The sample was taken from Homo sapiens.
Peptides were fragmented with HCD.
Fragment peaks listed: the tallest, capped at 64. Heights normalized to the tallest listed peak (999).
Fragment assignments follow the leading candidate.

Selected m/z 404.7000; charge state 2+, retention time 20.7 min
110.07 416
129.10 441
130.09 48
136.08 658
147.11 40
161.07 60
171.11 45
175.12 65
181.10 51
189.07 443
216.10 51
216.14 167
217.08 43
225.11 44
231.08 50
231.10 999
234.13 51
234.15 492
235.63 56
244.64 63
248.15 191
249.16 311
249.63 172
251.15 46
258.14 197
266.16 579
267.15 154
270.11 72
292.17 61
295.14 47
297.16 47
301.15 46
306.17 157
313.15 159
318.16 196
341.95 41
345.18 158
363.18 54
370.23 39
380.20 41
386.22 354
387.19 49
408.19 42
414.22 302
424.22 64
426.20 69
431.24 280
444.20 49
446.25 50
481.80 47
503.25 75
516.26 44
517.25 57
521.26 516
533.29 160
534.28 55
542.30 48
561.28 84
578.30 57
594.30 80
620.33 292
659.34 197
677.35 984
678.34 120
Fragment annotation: 147.11 y(1), 234.15 y(2), 521.26 y(5), 620.33 y(6), 677.35 y(7), 189.07 b(2), 129.10 y(1)-H2O, 130.09 y(1)-NH3, 216.14 y(2)-H2O, 345.18 y(3)-H2O, 503.25 y(5)-H2O, 659.34 y(7)-H2O, 161.07 a(2), 387.19 int(VGTE)
Assignment: MGVGTESK
Match confidence: almost certain
PTMs: none | Formula: C32H57N9O13S | Error: +7.2 ppm | Matched intensity: 36% | Bonds covered: 5 of 7 | Protein: Centrosomal protein of 76 kDa (CEP76, Q8TAP6) | Species: Homo sapiens | Neutral mass: 807.385 Da